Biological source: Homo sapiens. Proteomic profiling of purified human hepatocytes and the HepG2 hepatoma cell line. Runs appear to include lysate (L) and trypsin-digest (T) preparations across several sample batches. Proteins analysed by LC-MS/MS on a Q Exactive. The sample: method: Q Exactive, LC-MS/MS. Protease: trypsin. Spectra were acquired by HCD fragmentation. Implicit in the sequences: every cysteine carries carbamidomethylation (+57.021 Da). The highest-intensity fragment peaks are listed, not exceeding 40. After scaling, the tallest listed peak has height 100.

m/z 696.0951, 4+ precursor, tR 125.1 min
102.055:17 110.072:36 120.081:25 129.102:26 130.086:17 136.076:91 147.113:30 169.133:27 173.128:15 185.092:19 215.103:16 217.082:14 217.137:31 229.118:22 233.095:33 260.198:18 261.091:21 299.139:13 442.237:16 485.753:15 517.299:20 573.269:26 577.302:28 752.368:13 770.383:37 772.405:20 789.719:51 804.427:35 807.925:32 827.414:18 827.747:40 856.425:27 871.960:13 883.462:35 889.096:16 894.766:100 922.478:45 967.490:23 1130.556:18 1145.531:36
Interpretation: VN[Deamidated]SLGETAERLIQSHPESAEDLQEK (fairly high, 90%)
Chemical formula: C116H189N33O46
Mass error: +1.7 ppm
Intensity explained: 43%
From protein: Spectrin alpha chain, non-erythrocytic 1 (SPTAN1, Q13813)
Species: Homo sapiens
Neutral mass: 2780.351 Da
Order not fixed by the main ion series: G5-H15, P16-D21, L22-E24
Labelled peaks:
102.055 17 immonium E
110.072 36 immonium H
120.081 25 unknown
129.102 26 y1-H2O
130.086 17 y1-NH3
136.076 91 unknown
147.113 30 y1
169.133 27 unknown
173.128 15 unknown
185.092 19 unknown
215.103 16 b2
217.082 14 unknown
217.137 31 unknown
229.118 22 unknown
233.095 33 unknown
260.198 18 unknown
261.091 21 unknown
299.139 13 unknown
442.237 16 unknown
485.753 15 unknown
517.299 20 y4
573.269 26 y10^2
577.302 28 b11-H2O^2
752.368 13 unknown
770.383 37 unknown
772.405 20 unknown
789.719 51 y21^3
804.427 35 unknown
807.925 32 unknown
827.414 18 y22^3
827.747 40 y22^3 iso1
856.425 27 y23^3
871.960 13 unknown
883.462 35 unknown
889.096 16 unknown
894.766 100 y24^3
922.478 45 unknown
967.490 23 unknown
1130.556 18 unknown
1145.531 36 y10